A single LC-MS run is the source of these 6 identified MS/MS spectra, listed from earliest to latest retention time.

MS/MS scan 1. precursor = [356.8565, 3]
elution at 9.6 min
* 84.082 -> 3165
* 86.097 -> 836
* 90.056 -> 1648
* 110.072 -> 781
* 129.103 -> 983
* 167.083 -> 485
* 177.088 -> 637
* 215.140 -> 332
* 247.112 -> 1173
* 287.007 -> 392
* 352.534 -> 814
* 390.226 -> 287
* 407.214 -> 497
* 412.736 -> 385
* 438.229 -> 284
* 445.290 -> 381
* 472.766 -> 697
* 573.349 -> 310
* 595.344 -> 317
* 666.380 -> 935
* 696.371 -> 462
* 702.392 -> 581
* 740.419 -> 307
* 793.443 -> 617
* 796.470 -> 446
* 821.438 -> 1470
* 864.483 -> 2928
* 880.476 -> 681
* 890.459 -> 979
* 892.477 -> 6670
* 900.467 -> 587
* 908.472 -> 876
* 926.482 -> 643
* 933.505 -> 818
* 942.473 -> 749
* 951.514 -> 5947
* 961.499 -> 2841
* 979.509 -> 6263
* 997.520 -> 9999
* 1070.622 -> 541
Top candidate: APRGQRPESA (confident, 99%)
Fragment matches: 997.520 y9, 892.477 b8, 979.509 b9, 951.514 a9, 864.483 a8, 961.499 b9-H2O, 90.056 y1, 666.380 b6, 177.088 y2, 900.467 y8, 595.344 internal-PRGQR, 438.229 b8-NH3²⁺

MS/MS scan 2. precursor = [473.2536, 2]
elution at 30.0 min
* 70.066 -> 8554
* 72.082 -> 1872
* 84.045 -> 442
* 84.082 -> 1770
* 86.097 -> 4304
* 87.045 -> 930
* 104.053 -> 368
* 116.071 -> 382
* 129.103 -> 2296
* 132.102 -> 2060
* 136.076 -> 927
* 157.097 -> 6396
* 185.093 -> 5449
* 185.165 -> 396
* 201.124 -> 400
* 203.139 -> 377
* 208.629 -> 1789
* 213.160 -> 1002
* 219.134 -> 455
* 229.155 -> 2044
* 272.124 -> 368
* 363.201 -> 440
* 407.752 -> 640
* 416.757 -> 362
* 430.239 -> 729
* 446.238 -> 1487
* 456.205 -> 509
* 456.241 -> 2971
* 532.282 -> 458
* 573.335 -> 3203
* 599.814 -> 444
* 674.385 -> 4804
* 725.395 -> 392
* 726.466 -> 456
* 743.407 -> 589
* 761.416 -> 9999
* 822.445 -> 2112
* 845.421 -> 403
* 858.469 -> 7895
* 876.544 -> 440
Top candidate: SPSTSRTPL (confident, 99%)
Fragment matches: 761.416 y7, 70.066 imm(P), 858.469 y8, 157.097 a2, 185.093 b2, 674.385 y6, 86.097 imm(L/I), 573.335 y5, 132.102 y1, 229.155 y2, 446.238 internal-TSRT, 743.407 y7-H2O, 272.124 b3

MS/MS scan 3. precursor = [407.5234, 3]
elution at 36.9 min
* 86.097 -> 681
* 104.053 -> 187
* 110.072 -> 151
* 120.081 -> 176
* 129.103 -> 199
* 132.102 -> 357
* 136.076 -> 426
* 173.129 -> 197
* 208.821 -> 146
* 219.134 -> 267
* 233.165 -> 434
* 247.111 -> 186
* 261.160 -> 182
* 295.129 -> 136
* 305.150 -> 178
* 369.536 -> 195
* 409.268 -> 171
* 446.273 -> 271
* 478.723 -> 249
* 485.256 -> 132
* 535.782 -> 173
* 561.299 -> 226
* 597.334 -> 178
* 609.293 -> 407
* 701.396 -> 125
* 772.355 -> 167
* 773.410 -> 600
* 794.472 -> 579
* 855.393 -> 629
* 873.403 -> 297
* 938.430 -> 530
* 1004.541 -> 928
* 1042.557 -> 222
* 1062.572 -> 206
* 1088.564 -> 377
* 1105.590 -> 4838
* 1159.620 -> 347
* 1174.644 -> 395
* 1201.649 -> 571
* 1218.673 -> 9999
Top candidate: RPMSHYTTPM (fairly confident, 90%)
Fragment matches: 855.393 b7-H2O, 136.076 imm(Y), 609.293 b5, 873.403 b7, 478.723 b8-H2O²⁺, 104.053 imm(M), 247.111 y2, 305.150 b5²⁺, 772.355 b6, 110.072 imm(H)
Probably co-isolated: RIRMTDGRTL (3+), giving 132.102 y1, 446.273 y4, 561.299 y5, 773.410 b6, 1062.572 y9

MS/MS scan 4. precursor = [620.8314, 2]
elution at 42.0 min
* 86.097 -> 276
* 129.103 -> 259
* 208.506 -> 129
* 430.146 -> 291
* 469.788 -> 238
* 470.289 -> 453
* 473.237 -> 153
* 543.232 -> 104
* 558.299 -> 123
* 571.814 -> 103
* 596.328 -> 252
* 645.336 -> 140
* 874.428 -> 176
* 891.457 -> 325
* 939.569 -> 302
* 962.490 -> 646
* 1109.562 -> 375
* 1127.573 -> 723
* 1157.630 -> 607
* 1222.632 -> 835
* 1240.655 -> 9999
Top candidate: RPRADTGHAFL (fairly confident, 90%)
Fragment matches: 1240.655 precursor, 962.490 b9, 1109.562 b10, 891.457 b8, 86.097 imm(L/I), 596.328 b5, 874.428 b8-NH3, 473.237 b9-NH3²⁺, 645.336 y6

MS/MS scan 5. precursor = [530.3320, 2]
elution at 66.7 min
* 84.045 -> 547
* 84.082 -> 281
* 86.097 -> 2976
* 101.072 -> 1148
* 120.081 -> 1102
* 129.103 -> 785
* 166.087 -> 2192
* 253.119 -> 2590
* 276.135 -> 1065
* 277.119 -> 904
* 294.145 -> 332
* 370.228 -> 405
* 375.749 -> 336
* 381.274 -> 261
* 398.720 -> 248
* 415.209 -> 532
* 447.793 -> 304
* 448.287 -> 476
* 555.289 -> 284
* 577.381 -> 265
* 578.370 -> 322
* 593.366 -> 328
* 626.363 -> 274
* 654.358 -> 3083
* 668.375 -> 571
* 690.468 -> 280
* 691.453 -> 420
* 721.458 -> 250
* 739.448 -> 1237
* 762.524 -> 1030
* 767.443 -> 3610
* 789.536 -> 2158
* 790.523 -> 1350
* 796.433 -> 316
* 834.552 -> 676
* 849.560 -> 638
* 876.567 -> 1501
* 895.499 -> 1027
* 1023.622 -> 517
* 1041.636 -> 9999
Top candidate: QPLKKLVSF (confident, 99%)
Fragment matches: 86.097 imm(L/I), 253.119 y2, 166.087 y1, 789.536 b7-H2O, 876.567 b8-H2O, 790.523 b7-NH3, 101.072 a1, 120.081 imm(F), 834.552 y7, 84.045 imm(Q-NH3), 691.453 b6-NH3, 593.366 y5, 578.370 b5-NH3, 447.793 b8²⁺, 84.082 imm(K-NH3), 690.468 b6-H2O, 577.381 b5-H2O, 721.458 y6

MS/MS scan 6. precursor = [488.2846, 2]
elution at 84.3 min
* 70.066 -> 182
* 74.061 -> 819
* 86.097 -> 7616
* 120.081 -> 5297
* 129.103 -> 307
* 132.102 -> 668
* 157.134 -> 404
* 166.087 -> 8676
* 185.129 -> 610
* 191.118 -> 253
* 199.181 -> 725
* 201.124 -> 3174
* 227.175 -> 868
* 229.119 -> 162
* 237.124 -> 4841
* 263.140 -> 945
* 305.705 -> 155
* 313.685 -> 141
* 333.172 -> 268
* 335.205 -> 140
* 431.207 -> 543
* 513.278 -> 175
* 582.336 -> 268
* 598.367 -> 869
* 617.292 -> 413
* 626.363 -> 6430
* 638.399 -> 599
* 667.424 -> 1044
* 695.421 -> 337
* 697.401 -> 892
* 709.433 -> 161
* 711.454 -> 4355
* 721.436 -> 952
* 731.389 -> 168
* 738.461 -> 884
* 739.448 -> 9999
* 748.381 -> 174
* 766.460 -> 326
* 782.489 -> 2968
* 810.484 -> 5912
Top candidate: TPRGTLLAF (confident, 98%)
Fragment matches: 739.448 b7, 166.087 y1, 86.097 imm(L/I), 626.363 b6, 810.484 b8, 120.081 imm(F), 237.124 y2, 711.454 a7, 782.489 a8, 721.436 b7-H2O, 598.367 a6, 227.175 internal-LL, 74.061 a1, 199.181 internal-LL-CO, 185.129 internal-LA, 638.399 internal-PRGTLL, 157.134 internal-LA-CO, 70.066 imm(P), 513.278 b5, 313.685 b6²⁺

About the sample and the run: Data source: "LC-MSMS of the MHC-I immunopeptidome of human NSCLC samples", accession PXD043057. In terms of species, the sample is from Homo sapiens. The sample: material: lung tumor tissue; clinical group: non-small cell lung carcinoma; extract: MHC class I immunoprecipitation (W6/32), eluted peptides. No protease was used to prepare these peptides. The instrument used was orbitrap.